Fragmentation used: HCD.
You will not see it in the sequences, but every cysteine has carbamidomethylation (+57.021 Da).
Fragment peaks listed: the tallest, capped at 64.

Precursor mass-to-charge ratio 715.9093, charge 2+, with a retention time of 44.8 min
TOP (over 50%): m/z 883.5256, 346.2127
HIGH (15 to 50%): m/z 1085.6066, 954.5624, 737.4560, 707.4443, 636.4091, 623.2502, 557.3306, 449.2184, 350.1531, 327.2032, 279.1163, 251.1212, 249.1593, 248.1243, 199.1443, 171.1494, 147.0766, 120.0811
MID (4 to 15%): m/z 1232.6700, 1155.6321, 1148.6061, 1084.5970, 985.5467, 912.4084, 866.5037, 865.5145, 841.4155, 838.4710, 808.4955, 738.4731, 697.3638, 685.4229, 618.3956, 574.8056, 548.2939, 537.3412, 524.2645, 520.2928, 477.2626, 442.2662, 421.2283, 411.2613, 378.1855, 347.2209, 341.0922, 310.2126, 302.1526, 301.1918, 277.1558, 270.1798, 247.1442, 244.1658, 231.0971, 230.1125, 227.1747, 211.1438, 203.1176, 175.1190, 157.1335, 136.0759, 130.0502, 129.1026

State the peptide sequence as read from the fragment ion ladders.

The precursor is at m/z 715.9093, its charge is 2+, and its neutral mass is 1429.804 Da.

y ladder as read from the C-terminus, with water plus a proton (19.018) as the base:
y1 147.0766: +128.0588 = Q
y2 248.1243: +101.0477 = T
y(n) 557.3306: +309.2063 = unidentified residues
y(n) 685.4229: +128.0923 = K
y(n) 883.5256: +198.1027 = maybe P + T; order not shown
y(n) 954.5624: +71.0368 = A
y(n) 1085.6066: +131.0442 = M
y(n) 1232.6700: +147.0634 = F
Whole peptide (MH+) minus the last y ion: 198.14 = perhaps V + V

b ions, from the N-terminus, starting at a proton (1.007):
b2 199.1443: +198.1370 = perhaps V + V
b3 346.2127: +147.0684 = F
b5 548.2939: +202.0812 = maybe A + M, or T + T; order not shown

Result: [198.1370]FMA[198.1027]K[309.2063]TQ, incomplete where a mass is shown.

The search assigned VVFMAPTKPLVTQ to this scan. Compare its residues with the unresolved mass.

198.1370: VV, 198.137 by calculation
198.1027: PT, 198.100 by calculation
309.2063: PLV, 309.205 by calculation
The whole peptide comes to 1429.800 Da, against 1429.804 measured.

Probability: 99%
Annotated peaks: 147.0766 [y1], 248.1243 [y2], 557.3306 [y5], 685.4229 [y6], 883.5256 [y8], 442.2662 [y8++], 954.5624 [y9], 1085.6066 [y10], 1232.6700 [y11], 199.1443 [b2], 346.2127 [b3], 548.2939 [b5], 130.0502 [y1-NH3], 230.1125 [y2-H2O], 231.0971 [y2-NH3], 865.5145 [y8-H2O], 866.5037 [y8-NH3], 171.1494 [a2], 520.2928 [a5], 211.1438 [internal PL], 247.1442 [internal VF], 251.1212 [internal FM-CO], 279.1163 [internal FM], 310.2126 [internal PLV], 327.2032 [internal PTK], 350.1531 [internal FMA], 378.1855 [internal VFM], 411.2613 [internal PLVT], 449.2184 [internal VFMA], 537.3412 [internal PTKPL], 636.4091 [internal PTKPLV], 120.0811 [Imm-F]